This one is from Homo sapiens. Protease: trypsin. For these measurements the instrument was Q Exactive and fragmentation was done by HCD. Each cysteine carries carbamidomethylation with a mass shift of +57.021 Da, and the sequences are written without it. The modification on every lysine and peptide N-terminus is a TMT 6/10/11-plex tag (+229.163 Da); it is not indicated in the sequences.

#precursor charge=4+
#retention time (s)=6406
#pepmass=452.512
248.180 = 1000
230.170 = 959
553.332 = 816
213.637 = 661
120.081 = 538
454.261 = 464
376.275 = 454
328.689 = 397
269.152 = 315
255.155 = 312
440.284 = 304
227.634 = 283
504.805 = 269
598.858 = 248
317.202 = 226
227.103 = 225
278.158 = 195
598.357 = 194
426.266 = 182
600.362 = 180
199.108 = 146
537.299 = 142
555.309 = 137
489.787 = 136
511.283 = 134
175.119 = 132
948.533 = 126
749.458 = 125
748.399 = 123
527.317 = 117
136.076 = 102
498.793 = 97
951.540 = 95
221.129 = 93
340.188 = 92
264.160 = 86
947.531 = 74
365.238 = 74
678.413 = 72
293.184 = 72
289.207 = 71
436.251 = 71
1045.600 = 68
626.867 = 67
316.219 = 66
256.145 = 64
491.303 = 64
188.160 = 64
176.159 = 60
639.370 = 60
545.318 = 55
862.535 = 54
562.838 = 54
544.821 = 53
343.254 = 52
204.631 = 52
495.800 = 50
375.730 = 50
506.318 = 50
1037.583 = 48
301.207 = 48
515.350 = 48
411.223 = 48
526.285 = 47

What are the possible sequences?
SHTFPELAYRK
Conf.: 0.99
Other possibilities: none found

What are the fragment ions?
imm. F at 120.08; imm. Y at 136.08; internal PE-28 at 199.11; internal PE at 227.10; b2^2+ at 227.63; cleaved tag at 230.17; b3-18^2+ at 269.15; b3^2+ at 278.16; a1 at 289.21; b1 at 317.20; internal PEL at 340.19; y1 at 376.28; internal PELA at 411.22; a2 at 426.27; b2-18 at 436.25; y5^2+ at 440.28; b2 at 454.26; y6-18^2+ at 495.80; y6^2+ at 504.81; y2-17 at 515.35; a3 at 527.32; b3-18 at 537.30; y7-17^2+ at 544.82; y7-17^2+ M+1 at 545.32; y7^2+ at 553.33; b3 at 555.31; y8^2+ at 626.87; y3-17 at 678.41; y5-17 at 862.54